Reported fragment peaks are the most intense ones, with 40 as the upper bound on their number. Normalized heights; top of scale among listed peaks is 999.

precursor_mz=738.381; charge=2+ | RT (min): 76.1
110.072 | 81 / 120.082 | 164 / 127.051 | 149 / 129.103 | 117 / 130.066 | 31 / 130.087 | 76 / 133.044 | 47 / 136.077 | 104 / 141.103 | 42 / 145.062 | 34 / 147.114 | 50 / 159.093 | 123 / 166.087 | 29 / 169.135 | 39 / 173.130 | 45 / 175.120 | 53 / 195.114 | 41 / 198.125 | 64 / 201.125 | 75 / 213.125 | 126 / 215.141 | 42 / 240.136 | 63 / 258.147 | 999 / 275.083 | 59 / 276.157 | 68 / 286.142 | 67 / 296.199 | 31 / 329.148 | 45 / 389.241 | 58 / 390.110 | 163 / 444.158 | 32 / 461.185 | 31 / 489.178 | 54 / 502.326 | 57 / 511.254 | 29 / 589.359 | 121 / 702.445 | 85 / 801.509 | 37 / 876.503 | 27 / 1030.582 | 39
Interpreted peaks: 147.114: y1 +K, 276.157: y2 +E, 389.241: y3 +L, 502.326: y4 +L, 589.359: y5 +S, 702.445: y6 +L, 801.509: y7 +V, 1030.582: y9 +ND, 286.142: b2 +[Carbamidomethyl]-DI, 129.103: y1-H2O, 130.087: y1-NH3, 145.062: a1, 258.147: a2, 173.130: int(LS-CO), 201.125: int(LS), 275.083: int(C[Carbamidomethyl]N), 329.148: int(NDV), 390.110: int(C[Carbamidomethyl]ND), 489.178: int(C[Carbamidomethyl]NDV), 133.044: imm C(cam)
Peptide matches:
1) [Carbamidomethyl]-DIC[Carbamidomethyl]NDVLSLLEK [0.65]
2) D[Carbamidomethyl]IC[Carbamidomethyl]NDVLSLLEK [0.05]
Positional isomers that this scan does not fully resolve.

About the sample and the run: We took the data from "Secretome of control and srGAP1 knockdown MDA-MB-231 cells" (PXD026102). The biological source of the sample is Homo sapiens. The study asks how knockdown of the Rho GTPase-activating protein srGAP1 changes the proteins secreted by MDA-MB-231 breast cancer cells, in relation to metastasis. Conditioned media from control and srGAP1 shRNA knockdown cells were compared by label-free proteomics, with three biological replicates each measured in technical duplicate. Recorded for this sample: strain: MDA-MB-231; material: conditioned medium (secretome); health: breast cancer; time: 48 h conditioning. Enzyme: trypsin. Run on Q Exactive HF.